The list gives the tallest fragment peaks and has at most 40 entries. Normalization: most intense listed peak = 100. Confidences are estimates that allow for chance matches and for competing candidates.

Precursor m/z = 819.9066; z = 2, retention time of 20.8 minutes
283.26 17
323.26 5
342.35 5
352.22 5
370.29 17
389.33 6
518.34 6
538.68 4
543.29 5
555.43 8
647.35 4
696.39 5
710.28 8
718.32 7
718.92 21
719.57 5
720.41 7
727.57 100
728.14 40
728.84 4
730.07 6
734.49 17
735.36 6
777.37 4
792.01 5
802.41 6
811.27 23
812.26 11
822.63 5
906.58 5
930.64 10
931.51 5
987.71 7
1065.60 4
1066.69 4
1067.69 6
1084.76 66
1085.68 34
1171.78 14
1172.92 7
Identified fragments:
mz,ion
283.26,b3
323.26,b4-NH3
389.33,y3
518.34,y4
555.43,b6
647.35,y5
727.57,y14++
734.49,y6
735.36,y6 M+1
811.27,precursor-H2O++
930.64,y8
931.51,y8 M+1
987.71,y9
1066.69,y10-H2O
1067.69,y10-NH3
1084.76,y10
1085.68,y10 M+1
1171.78,y11
1172.92,y11 M+1
Call: GKPGQSPGPVSEENQK
Match confidence: 0.99
Elemental formula: C68H111N21O26
Monoisotopic mass: 1637.8009 Da
Precursor mass error: -1.4 ppm
Matched intensity: 66%
Cleavages seen: 10 of 15
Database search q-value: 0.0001
Neutral mass: 1637.799 Da
Order not fixed by the main ion series: G1-K2, G4-Q5, P9-V10, N14-K16

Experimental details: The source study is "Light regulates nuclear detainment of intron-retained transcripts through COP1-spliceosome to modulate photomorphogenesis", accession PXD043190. The specimen is from Arabidopsis thaliana. Immunoprecipitation of tagged DCS proteins, on-bead Lys-C/trypsin digestion, StageTip cleanup; Easy-nLC 1200 with a 35 cm C18 column, 75 min gradient; Orbitrap Eclipse DDA with HCD fragmentation and ion-trap MS2. Sample details: genotype: DCS4 overexpression (Flag tag); treatment: immunoprecipitation bait DCS4 (Flag tag). Peptides were produced with trypsin as the protease. For these spectra the fragmentation method was HCD. MS2 resolution: low (0.5 m/z tolerance).